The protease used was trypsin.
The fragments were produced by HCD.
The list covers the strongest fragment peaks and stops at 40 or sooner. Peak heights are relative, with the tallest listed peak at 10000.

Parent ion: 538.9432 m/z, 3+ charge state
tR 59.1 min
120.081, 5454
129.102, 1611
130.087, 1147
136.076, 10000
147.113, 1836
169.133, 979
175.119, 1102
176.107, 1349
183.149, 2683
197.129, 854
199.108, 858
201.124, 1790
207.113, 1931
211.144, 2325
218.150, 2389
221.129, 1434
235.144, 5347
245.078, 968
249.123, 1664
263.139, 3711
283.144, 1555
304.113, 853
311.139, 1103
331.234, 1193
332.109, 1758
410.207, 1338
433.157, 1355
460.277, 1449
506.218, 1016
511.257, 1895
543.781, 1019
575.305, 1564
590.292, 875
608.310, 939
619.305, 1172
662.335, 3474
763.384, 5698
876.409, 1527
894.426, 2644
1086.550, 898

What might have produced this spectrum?
VYFTPLMTSDELAK (prob. 0.99)

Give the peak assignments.
120.081 imm F, 129.102 y1-H2O, 130.087 y1-NH3, 136.076 imm Y, 147.113 y1, 183.149 int(PL-CO), 199.108 int(TP), 201.124 y2-NH3, 211.144 int(PL), 218.150 y2, 221.129 int(FT-CO), 235.144 a2, 245.078 int(DE), 249.123 int(FT), 263.139 b2, 283.144 int(YF-CO), 304.113 int(TSD), 311.139 int(YF), 331.234 y3, 332.109 int(SDE), 410.207 b3, 433.157 int(TSDE), 460.277 y4, 511.257 b4, 543.781 y10-H2O²⁺, 575.305 y5, 590.292 b5-H2O, 608.310 b5, 662.335 y6, 763.384 y7, 876.409 y8-H2O, 894.426 y8, 1086.550 y10-H2O

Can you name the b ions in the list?
b2, b3, b4 and b5.

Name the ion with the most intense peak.
m/z 136.076: imm Y, the immonium ion of tyrosine.

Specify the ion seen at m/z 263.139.
The signal at m/z 263.139 is annotated b2: the first 2 residues (VY), charge 1+.

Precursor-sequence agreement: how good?
Taking 538.9410 as the calculated m/z, the error equals +4.1 ppm.